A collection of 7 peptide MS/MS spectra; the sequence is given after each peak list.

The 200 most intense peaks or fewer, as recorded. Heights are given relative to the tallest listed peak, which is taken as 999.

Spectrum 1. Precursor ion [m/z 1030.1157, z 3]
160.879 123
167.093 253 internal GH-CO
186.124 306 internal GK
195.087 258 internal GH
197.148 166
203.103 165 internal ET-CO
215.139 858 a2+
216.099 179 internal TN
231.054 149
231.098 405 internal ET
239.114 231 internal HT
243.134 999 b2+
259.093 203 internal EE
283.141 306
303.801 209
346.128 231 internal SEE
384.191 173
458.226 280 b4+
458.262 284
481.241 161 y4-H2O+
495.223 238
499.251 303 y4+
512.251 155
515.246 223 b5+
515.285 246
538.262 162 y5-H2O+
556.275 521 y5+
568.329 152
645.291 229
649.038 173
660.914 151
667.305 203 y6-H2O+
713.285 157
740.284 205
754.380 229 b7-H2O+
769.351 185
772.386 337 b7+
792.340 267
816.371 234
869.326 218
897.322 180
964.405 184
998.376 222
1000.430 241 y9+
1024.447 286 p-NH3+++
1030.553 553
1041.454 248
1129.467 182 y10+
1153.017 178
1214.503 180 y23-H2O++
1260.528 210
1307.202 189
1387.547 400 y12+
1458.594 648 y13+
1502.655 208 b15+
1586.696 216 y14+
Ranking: {"LETNGKEGAGASEEEKAEEEADEEGHTEL": "90%"}
Calculated monoisotopic mass: 3087.3276 Da
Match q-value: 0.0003
Stretches of unproven order: L1-E2, T3-N4, K6-E7, G8-E15, A21-E24, H26-L29

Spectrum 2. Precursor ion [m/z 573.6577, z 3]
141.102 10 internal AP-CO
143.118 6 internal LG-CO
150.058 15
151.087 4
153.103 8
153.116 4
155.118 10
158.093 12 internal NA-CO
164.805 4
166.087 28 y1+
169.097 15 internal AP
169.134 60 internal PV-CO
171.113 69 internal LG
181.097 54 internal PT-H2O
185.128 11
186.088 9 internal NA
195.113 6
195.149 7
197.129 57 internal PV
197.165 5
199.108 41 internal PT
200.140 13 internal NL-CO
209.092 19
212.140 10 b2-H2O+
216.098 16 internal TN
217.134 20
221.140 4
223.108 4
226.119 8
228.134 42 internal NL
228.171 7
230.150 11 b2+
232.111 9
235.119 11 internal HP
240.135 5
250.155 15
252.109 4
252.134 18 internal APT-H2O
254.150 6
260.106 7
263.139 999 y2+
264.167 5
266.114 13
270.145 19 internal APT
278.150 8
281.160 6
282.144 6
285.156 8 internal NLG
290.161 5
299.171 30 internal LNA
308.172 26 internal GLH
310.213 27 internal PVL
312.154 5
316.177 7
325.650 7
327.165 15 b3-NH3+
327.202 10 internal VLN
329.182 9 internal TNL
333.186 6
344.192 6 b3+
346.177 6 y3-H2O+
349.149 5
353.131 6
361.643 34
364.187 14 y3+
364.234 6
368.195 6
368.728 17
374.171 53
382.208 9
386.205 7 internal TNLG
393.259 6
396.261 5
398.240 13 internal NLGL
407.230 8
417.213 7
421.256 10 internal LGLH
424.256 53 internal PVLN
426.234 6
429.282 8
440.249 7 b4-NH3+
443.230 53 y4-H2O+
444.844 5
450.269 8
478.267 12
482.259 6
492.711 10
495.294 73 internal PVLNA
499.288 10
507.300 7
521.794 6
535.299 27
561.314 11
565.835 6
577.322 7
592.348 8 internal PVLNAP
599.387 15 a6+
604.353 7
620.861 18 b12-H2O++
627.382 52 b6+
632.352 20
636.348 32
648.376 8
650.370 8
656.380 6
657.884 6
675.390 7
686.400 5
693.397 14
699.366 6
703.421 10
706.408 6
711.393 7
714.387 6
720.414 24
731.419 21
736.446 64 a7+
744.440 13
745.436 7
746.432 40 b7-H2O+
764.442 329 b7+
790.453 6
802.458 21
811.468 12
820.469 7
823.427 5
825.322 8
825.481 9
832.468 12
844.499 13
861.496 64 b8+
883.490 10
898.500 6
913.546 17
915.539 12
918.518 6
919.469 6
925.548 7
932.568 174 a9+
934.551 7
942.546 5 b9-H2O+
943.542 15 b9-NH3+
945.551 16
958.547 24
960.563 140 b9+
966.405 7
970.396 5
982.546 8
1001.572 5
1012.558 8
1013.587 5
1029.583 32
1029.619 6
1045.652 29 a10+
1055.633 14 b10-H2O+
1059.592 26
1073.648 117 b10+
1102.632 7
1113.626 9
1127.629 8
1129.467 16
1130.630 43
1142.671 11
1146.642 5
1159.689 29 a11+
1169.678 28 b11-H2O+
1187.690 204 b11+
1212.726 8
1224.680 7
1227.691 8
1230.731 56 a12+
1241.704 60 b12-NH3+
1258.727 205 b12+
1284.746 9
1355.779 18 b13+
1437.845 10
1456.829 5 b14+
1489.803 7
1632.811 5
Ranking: {"KTNLGLHPVLNAPTPF": "99%"}
Calculated monoisotopic mass: 1717.9515 Da
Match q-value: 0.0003
Stretches of unproven order: K1-T2, L4-L6

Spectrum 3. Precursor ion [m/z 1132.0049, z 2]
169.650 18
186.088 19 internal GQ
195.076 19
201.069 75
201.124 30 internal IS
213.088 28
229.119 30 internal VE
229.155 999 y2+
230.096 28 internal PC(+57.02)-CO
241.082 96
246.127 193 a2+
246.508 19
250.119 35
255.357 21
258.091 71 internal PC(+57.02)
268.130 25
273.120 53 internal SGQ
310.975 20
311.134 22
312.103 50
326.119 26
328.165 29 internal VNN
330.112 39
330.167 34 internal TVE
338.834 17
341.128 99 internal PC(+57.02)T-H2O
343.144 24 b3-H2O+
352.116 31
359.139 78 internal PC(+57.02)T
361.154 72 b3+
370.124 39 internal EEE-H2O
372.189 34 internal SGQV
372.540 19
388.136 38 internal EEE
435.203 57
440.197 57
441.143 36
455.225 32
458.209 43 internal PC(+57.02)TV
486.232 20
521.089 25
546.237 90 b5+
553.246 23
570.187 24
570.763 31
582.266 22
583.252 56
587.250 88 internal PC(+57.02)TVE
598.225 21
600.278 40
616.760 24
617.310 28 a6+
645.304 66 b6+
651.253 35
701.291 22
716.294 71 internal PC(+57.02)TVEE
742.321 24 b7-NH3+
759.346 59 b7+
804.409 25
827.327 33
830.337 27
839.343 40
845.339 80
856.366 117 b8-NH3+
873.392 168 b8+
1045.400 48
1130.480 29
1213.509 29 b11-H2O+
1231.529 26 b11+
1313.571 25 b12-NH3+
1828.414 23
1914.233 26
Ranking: {"C(+57.02)ISGQVNNPC(+57.02)TVEEEMSVPL": "90%"}
Calculated monoisotopic mass: 2261.9967 Da
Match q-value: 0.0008
Stretches of unproven order: C1-S3, G4-Q5, P9-T11, V12-V18, P19-L20

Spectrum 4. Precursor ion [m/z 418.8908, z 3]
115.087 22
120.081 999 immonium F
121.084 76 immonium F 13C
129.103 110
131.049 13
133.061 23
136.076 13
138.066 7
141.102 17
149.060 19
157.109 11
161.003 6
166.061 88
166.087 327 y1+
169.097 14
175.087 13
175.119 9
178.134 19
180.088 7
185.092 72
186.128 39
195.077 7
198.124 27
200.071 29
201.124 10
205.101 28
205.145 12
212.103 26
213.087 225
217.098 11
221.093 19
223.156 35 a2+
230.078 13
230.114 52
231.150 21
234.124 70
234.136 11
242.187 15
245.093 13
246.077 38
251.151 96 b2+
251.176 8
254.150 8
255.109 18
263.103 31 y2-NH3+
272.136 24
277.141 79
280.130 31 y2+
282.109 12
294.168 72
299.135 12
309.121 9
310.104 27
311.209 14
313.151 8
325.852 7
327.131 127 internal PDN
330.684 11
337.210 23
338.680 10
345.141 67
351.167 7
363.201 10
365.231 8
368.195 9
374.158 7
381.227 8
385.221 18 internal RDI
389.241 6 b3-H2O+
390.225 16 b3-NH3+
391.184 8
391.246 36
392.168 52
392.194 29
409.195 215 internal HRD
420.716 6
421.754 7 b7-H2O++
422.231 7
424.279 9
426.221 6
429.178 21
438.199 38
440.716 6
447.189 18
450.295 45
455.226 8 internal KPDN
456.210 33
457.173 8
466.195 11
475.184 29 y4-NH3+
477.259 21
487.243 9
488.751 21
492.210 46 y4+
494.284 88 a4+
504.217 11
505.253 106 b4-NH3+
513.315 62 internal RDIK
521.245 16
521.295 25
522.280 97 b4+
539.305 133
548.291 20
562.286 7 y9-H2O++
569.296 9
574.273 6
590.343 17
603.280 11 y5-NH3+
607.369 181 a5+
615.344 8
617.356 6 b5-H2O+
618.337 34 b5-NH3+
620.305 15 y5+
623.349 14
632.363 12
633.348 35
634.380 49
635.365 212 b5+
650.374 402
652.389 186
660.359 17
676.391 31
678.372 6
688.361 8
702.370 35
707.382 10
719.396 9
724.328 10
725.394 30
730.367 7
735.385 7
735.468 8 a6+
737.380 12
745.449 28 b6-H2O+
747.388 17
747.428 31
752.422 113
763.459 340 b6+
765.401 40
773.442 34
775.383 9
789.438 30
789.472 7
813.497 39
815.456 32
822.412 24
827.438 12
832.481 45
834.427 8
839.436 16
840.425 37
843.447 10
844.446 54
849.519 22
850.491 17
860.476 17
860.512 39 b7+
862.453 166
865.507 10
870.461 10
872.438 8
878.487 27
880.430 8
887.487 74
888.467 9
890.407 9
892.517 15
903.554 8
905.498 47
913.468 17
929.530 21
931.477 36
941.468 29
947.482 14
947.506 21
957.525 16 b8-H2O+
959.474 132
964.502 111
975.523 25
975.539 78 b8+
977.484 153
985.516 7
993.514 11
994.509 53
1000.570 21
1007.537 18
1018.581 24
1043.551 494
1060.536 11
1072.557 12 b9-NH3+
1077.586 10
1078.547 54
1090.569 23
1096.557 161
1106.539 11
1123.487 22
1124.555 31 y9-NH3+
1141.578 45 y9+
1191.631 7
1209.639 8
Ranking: {"IHRDIKPDNF": "99%"}
Calculated monoisotopic mass: 1253.6517 Da
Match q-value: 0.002
Stretches of unproven order: R3-D4

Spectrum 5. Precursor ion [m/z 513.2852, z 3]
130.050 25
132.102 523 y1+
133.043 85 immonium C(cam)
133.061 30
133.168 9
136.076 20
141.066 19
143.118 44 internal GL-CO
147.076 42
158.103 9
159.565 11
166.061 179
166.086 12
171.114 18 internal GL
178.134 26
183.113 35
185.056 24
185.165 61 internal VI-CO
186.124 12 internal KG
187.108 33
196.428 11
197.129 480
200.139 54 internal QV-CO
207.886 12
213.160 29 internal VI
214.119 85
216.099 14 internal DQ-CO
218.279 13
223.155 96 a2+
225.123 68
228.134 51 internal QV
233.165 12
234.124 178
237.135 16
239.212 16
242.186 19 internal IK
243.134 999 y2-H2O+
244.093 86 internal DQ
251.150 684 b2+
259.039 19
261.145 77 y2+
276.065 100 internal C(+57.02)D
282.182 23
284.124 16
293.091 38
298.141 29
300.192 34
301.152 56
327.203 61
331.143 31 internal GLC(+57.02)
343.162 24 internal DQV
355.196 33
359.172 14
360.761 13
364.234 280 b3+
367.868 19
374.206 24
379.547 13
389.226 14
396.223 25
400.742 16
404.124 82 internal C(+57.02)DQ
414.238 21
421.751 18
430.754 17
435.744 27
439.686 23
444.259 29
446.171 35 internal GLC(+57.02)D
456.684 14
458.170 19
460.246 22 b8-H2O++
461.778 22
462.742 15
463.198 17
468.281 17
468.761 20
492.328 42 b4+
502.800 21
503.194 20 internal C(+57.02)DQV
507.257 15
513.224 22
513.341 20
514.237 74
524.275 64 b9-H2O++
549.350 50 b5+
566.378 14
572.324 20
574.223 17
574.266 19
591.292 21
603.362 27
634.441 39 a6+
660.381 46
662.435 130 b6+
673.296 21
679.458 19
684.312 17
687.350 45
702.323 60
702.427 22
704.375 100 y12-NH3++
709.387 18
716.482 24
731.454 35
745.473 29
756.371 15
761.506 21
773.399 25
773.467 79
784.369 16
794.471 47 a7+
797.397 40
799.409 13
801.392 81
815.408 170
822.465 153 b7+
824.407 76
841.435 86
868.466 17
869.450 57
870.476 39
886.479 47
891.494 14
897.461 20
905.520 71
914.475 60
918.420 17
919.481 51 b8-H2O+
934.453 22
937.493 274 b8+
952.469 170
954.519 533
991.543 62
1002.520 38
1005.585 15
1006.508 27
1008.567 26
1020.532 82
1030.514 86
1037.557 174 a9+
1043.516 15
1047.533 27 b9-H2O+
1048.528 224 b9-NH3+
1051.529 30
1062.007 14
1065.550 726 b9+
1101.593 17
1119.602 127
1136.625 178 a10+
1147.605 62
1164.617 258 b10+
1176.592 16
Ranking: {"IHIKGLC(+57.02)DQVIEL": "99%"}
Calculated monoisotopic mass: 1536.8334 Da
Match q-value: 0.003
Stretches of unproven order: I1-H2

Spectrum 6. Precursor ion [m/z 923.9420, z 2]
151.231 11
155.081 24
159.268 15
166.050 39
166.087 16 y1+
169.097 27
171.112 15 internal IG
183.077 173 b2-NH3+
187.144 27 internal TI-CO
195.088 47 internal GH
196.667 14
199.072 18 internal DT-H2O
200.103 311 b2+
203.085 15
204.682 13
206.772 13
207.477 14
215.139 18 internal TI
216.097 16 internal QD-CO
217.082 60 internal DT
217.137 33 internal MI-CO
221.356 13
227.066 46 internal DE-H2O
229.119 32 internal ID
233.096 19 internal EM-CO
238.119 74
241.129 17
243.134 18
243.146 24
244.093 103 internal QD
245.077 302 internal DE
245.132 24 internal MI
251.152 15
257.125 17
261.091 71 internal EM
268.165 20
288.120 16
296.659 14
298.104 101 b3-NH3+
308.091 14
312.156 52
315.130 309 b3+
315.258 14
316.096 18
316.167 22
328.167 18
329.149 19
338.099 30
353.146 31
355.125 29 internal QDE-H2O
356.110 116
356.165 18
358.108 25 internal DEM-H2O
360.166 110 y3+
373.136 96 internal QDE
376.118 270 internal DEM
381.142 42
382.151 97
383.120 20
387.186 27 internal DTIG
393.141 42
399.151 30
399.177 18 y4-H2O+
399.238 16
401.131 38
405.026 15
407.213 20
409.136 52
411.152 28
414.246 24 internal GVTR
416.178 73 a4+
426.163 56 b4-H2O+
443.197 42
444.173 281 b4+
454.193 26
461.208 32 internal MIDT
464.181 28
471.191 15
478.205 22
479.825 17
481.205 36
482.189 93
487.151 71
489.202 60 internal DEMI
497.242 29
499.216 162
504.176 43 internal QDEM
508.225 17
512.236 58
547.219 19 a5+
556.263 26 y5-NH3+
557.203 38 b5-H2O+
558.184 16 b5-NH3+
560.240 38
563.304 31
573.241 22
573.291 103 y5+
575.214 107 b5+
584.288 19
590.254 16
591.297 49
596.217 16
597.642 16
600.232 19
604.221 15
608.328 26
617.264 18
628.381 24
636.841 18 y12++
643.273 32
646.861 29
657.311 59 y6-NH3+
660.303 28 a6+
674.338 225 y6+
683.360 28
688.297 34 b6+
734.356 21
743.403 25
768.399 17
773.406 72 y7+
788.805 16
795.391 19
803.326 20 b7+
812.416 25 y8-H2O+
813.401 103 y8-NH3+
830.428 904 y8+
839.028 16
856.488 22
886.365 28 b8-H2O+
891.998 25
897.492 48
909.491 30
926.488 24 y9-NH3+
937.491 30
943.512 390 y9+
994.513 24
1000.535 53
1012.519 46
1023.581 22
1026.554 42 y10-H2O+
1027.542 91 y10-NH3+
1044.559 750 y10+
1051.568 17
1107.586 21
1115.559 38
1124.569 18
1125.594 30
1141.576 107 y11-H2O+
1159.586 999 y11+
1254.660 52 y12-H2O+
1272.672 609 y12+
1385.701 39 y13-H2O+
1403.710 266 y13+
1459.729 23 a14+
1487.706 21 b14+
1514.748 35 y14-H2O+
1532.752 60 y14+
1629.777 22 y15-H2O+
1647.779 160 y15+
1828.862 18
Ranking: {"AQDEMIDTIGVTRGHGF": "99%"}
Calculated monoisotopic mass: 1845.8679 Da
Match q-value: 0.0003
Stretches of unproven order: A1-Q2, R13-G14, H15-G16

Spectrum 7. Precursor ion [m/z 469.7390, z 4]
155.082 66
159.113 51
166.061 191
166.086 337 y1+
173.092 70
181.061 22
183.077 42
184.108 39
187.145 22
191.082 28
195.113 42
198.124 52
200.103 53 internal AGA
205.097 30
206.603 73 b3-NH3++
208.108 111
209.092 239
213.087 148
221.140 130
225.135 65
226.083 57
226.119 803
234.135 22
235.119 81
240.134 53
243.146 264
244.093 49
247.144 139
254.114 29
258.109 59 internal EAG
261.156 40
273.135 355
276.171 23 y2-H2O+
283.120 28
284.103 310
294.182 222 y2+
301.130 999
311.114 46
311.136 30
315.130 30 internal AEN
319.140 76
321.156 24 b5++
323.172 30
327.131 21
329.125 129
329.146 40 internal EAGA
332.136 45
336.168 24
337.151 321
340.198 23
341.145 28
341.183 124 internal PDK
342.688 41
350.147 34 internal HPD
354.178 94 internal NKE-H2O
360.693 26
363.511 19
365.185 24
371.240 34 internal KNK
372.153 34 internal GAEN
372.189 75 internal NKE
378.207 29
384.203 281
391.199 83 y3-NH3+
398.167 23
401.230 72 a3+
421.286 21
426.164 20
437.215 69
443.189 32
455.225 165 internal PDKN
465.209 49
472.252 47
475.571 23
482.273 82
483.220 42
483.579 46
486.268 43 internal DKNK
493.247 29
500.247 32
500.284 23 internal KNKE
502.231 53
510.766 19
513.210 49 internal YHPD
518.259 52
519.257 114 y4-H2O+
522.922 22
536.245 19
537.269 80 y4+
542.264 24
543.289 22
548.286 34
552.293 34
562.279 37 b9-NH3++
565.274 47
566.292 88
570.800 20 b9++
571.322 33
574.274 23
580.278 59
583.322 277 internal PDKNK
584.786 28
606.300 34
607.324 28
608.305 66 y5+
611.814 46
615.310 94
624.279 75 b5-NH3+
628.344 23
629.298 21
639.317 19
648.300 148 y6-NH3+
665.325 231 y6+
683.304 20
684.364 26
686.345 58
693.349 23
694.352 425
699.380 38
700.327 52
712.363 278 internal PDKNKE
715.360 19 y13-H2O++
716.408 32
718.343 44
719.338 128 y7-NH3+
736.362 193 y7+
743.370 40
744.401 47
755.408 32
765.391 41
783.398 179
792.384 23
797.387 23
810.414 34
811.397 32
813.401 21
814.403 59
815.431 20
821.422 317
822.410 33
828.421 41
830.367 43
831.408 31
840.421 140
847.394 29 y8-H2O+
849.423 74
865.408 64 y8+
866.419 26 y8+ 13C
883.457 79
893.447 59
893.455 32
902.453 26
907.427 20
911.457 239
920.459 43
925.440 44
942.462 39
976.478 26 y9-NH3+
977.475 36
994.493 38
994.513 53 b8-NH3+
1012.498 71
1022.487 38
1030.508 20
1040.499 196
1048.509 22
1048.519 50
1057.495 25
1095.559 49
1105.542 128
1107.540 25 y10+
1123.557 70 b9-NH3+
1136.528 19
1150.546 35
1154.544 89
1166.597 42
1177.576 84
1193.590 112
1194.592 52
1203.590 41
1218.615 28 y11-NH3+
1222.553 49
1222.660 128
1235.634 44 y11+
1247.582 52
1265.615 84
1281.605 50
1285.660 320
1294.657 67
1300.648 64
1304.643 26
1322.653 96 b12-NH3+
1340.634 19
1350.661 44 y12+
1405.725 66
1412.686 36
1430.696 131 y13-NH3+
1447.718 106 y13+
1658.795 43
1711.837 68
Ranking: {"KYHPDKNKEAGAENKF": "99%"}
Calculated monoisotopic mass: 1874.9275 Da
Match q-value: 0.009
Stretches of unproven order: K1-H3, N7-K8, E13-N14

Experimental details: Sample species: Caenorhabditis elegans. The peptides come from proteins digested with chymotrypsin.